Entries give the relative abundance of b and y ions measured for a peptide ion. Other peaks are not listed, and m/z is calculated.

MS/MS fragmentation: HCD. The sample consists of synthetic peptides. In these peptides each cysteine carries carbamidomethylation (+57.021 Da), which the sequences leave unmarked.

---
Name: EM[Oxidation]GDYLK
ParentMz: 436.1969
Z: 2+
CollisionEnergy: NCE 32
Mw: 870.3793
mz_array: [147.113, 260.197, 277.085, 371.676, 423.260, 449.134, 538.287, 595.309, 742.344]
intensity_array: [67, 42, 3, 5, 41, 2, 8, 100, 3]
ion: ["y1", "y2", "b2", "y6^2", "y3", "b4", "y4", "y5", "y6"]

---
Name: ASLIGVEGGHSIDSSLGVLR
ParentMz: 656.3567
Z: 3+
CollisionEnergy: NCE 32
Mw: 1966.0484
mz_array: [159.076, 175.119, 272.160, 288.203, 385.245, 387.271, 444.293, 557.377, 592.325, 620.836, 644.409, 649.347, 713.868, 731.441, 763.402, 791.913, 846.468, 848.455, 904.997, 948.513, 959.552, 1046.584, 1183.643, 1236.622, 1240.664, 1297.686, 1426.729]
intensity_array: [8, 11, 17, 8, 6, 2, 14, 5, 16, 6, 5, 26, 26, 21, 10, 100, 29, 40, 5, 2, 15, 32, 6, 1, 4, 6, 2]
ion: ["b2", "y1", "b3", "y2", "b4", "y3", "y4", "y5", "y11^2", "y12^2", "y6", "y13^2", "y14^2", "y7", "y15^2", "y16^2", "y8", "y17^2", "y18^2", "y19^2", "y9", "y10", "y11", "b13", "y12", "y13", "y14"]

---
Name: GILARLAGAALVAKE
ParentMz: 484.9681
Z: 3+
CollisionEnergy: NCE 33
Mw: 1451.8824
mz_array: [148.060, 171.113, 223.634, 256.171, 276.155, 280.176, 284.197, 312.713, 315.695, 347.193, 355.234, 376.742, 412.261, 446.261, 447.780, 504.322, 511.335, 549.835, 559.345, 585.354, 624.419, 630.382, 641.896, 653.422, 695.456, 701.419, 752.478, 758.441, 823.515, 829.478, 894.552, 942.562, 1007.636, 1106.704, 1177.742]
intensity_array: [5, 37, 2, 2, 57, 5, 11, 1, 1, 56, 3, 1, 8, 40, 2, 1, 8, 3, 21, 35, 4, 9, 100, 12, 6, 1, 11, 7, 26, 1, 31, 1, 35, 1, 1]
ion: ["y1", "b2", "y4^2", "b5^2", "y2", "y5^2", "b3", "b6^2", "y6^2", "y3", "b4", "b8^2", "b9^2", "y4", "b10^2", "b11^2", "b5", "y11^2", "y5", "y12^2", "b6", "y6", "y13^2", "b14^2", "b7", "y7", "b8", "y8", "b9", "y9", "b10", "y10", "b11", "b12", "b13"]

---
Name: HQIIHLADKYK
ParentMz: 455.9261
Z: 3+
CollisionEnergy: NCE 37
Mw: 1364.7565
mz_array: [147.113, 266.125, 310.176, 315.180, 371.722, 379.209, 407.240, 437.743, 438.271, 464.754, 492.293, 494.285, 528.801, 553.298, 624.335, 629.352, 737.419, 742.436, 813.473, 874.478, 928.500, 987.562]
intensity_array: [34, 76, 40, 54, 8, 91, 3, 9, 19, 10, 100, 1, 2, 11, 36, 28, 23, 3, 3, 9, 3, 1]
ion: ["y1", "b2", "y2", "b5^2", "b6^2", "b3", "b7^2", "y7^2", "y3", "b8^2", "b4", "y8^2", "b9^2", "y4", "y5", "b5", "y6", "b6", "b7", "y7", "b8", "y8"]

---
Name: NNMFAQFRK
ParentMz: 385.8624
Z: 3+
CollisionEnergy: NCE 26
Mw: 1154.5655
mz_array: [147.113, 229.093, 289.674, 303.214, 325.193, 398.727, 450.282, 464.247, 521.269, 578.341, 649.378, 796.446]
intensity_array: [33, 10, 11, 3, 77, 100, 31, 30, 16, 34, 55, 33]
ion: ["y1", "b2", "y4^2", "y2", "y5^2", "y6^2", "y3", "y7^2", "y8^2", "y4", "y5", "y6"]

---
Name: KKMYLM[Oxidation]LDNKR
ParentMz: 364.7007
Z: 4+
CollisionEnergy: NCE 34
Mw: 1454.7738
mz_array: [129.102, 152.111, 175.119, 209.132, 257.197, 266.646, 303.214, 323.188, 332.696, 388.238, 396.705, 417.257, 443.234, 453.247, 520.269, 532.284, 534.779, 551.301, 600.299, 645.368, 664.385, 792.403, 905.487]
intensity_array: [58, 3, 83, 100, 5, 10, 61, 30, 4, 4, 30, 53, 2, 11, 1, 74, 3, 3, 2, 35, 3, 6, 1]
ion: ["b2^2", "y2^2", "y1", "y3^2", "b2", "y4^2", "y2", "y5^2", "b5^2", "b3", "y6^2", "y3", "y10^3", "y7^2", "b8^2", "y4", "y8^2", "b4", "y9^2", "y5", "b5", "y6", "y7"]

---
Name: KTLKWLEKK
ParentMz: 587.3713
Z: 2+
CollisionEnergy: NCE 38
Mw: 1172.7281
mz_array: [147.113, 230.150, 275.208, 343.234, 404.250, 471.329, 517.334, 703.414, 831.509, 899.535, 944.593, 1045.641]
intensity_array: [100, 13, 67, 23, 15, 19, 41, 55, 31, 22, 36, 28]
ion: ["y1", "b2", "y2", "b3", "y3", "b4", "y4", "y5", "y6", "b7", "y7", "y8"]

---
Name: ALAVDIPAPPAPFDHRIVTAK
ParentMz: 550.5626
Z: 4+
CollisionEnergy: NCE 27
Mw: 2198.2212
mz_array: [147.113, 185.128, 256.166, 355.234, 395.224, 412.759, 451.254, 470.261, 483.605, 539.635, 577.330, 583.345, 592.333, 627.851, 661.367, 676.378, 680.398, 724.904, 751.435, 760.423, 808.949, 824.510, 891.489, 923.005, 1183.658]
intensity_array: [2, 16, 7, 3, 1, 28, 5, 14, 100, 13, 2, 27, 18, 6, 3, 59, 3, 85, 11, 9, 42, 5, 1, 3, 2]
ion: ["y1", "b2", "b3", "b4", "y10^3", "y7^2", "y12^3", "b5", "y13^3", "y15^3", "y16^3", "b6", "y10^2", "y11^2", "b19^3", "y12^2", "b7", "y13^2", "b8", "y14^2", "y15^2", "y7", "b17^2", "y17^2", "y10"]

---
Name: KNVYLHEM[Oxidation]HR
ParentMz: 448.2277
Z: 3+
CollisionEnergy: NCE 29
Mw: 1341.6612
mz_array: [175.119, 312.178, 342.214, 363.161, 378.214, 419.703, 459.213, 501.235, 550.769, 588.256, 607.790, 618.361, 725.315, 838.399, 1001.462]
intensity_array: [56, 17, 4, 70, 14, 33, 26, 74, 43, 60, 100, 29, 59, 30, 28]
ion: ["y1", "y2", "b3", "y5^2", "b6^2", "y6^2", "y3", "y7^2", "y8^2", "y4", "y9^2", "b5", "y5", "y6", "y7"]

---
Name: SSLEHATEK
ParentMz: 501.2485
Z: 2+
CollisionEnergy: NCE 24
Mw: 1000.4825
mz_array: [147.113, 175.071, 377.203, 414.217, 417.198, 448.240, 457.733, 554.257, 585.299, 625.294, 714.342, 726.342, 827.426]
intensity_array: [78, 34, 10, 100, 12, 26, 72, 19, 77, 23, 92, 15, 70]
ion: ["y1", "b2", "y3", "y7^2", "b4", "y4", "y8^2", "b5", "y5", "b6", "y6", "b7", "y7"]

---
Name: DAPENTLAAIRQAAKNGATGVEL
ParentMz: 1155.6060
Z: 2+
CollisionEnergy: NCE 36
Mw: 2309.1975
mz_array: [132.102, 187.071, 261.145, 284.124, 360.213, 413.167, 518.282, 527.210, 646.341, 741.341, 760.384, 775.918, 785.439, 812.378, 832.939, 841.981, 861.450, 888.479, 949.526, 959.516, 976.003, 996.500, 1025.537, 1030.553, 1062.574, 1090.059, 1098.093, 1152.601, 1280.659, 1314.712, 1351.696, 1422.734, 1427.797, 1498.834, 1550.828]
intensity_array: [9, 30, 40, 46, 13, 31, 36, 21, 18, 32, 40, 22, 29, 41, 27, 20, 26, 79, 25, 40, 22, 14, 33, 16, 100, 50, 71, 29, 26, 42, 32, 50, 25, 18, 18]
ion: ["y1", "b2", "y2", "b3", "y3", "b4", "y5", "b5", "y7", "b7", "y8", "b15^2", "y16^2", "b8", "b16^2", "y17^2", "b17^2", "y9", "y19^2", "y10", "b20^2", "b10", "b21^2", "y11", "y21^2", "b22^2", "y22^2", "b11", "b12", "y13", "b13", "b14", "y14", "y15", "b15"]

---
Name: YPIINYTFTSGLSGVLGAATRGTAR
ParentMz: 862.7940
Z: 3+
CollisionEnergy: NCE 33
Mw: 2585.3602
mz_array: [175.119, 261.123, 374.207, 601.334, 693.894, 737.410, 787.934, 861.468, 911.992, 993.524, 1050.545, 1107.087, 1163.629]
intensity_array: [46, 63, 32, 13, 18, 19, 20, 50, 74, 46, 100, 96, 45]
ion: ["y1", "b2", "b3", "b5", "y15^2", "y16^2", "y17^2", "y18^2", "y19^2", "y20^2", "y21^2", "y22^2", "y23^2"]